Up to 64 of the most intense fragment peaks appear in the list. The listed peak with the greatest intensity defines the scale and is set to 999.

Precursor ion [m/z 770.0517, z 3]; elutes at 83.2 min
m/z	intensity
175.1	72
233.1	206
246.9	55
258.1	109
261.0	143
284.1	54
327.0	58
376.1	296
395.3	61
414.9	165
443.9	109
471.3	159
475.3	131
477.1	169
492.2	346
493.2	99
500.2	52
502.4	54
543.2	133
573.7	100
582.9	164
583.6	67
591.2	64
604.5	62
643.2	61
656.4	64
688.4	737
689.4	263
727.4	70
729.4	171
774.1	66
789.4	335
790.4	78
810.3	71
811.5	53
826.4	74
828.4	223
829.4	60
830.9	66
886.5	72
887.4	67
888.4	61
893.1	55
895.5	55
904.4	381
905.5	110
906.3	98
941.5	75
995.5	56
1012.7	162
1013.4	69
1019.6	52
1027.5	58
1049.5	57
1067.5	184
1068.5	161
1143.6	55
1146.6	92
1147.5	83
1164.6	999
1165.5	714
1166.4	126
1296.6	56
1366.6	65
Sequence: WVDTQVVLAMPYDTPVPGYR at M+1
Conf.: fairly confident, 90%
Modified residues: none | Chemical formula: C107H159N25O30S | Theoretical neutral mass: 2306.1405 Da | Matched intensity: 67% | Bonds covered: 13 of 19 | Order not fixed by the main ion series: W1-T4, Q5-V6, P17-Y19
Peak assignments: 175.1 [y1], 258.1 [a2], 414.9 [b7++], 471.3 [b8++], 475.3 [y4-NH3], 492.2 [y4], 493.2 [y4 M+1], 502.4 [b4], 573.7 [y10-H2O++], 582.9 [y10++], 591.2 [y5], 688.4 [y6], 689.4 [y6 M+1], 729.4 [b6], 789.4 [y7], 790.4 [y7 M+1], 828.4 [b7], 829.4 [b7 M+1], 904.4 [y8], 905.5 [y8 M+1], 941.5 [b8], 995.5 [b9-NH3], 1012.7 [b9], 1049.5 [y9-H2O], 1067.5 [y9], 1143.6 [b10], 1164.6 [y10], 1165.5 [y10 M+1], 1366.6 [y12]

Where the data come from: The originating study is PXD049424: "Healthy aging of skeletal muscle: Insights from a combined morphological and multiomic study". Material from Homo sapiens was analysed. Experimental condition: material: skeletal muscle biopsy; clinical group: healthy (no neuromuscular disorder); extract: whole tissue protein lysate, tryptic digest. enzyme=trypsin. Spectra from Orbitrap Fusion Lumos, fragmentation method HCD. MS2 resolution: low (0.5 m/z tolerance).